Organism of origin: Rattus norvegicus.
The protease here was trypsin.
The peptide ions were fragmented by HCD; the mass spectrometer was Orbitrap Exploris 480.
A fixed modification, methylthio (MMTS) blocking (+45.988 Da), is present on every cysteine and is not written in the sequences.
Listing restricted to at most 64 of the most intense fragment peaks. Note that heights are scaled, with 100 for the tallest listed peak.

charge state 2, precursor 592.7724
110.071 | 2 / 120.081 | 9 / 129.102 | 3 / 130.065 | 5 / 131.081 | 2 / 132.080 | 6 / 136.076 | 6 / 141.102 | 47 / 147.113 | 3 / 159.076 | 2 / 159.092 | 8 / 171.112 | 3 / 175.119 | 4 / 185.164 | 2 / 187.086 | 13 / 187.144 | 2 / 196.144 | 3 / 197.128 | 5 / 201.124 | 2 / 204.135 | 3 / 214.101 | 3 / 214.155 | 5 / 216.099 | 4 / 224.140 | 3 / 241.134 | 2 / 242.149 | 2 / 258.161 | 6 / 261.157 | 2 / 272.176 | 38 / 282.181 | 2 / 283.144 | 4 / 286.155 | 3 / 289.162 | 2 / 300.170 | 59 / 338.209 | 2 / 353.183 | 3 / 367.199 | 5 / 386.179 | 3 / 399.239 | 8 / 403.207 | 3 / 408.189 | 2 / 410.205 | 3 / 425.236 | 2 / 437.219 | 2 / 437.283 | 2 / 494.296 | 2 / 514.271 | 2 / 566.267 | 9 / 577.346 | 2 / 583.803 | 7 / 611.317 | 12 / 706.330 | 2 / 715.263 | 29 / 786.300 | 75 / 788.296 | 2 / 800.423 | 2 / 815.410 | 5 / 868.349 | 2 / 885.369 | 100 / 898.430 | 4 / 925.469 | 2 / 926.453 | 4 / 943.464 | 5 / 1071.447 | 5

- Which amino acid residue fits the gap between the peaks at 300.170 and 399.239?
  Peak-to-peak difference 99.069; matches valine (V), residue mass 99.068.

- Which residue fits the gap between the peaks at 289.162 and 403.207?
  The peaks are 114.045 apart, matching asparagine (N) with residue mass 114.043.

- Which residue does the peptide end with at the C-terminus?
  The residue is arginine (R).

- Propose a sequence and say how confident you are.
  LWVACYNGGR (0.99)

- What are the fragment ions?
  {"y1": 175.119, "y3": 289.162, "y4": 403.207, "y5": 566.267, "y6": 715.263, "y7": 786.300, "y8": 885.369, "y9": 1071.447, "b2": 300.170, "b3": 399.239, "y4-NH3": 386.179, "y8-NH3": 868.349, "a2": 272.176, "int. VA": 171.112, "int. WV-CO": 258.161, "int. WV": 286.155, "Y immonium": 136.076, "W immonium": 159.092}

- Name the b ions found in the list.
  b2 and b3.

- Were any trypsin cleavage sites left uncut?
  There are none.

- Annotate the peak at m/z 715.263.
  The m/z 715.263 peak is y6, meaning the last 6 residues (CYNGGR), charge 1+.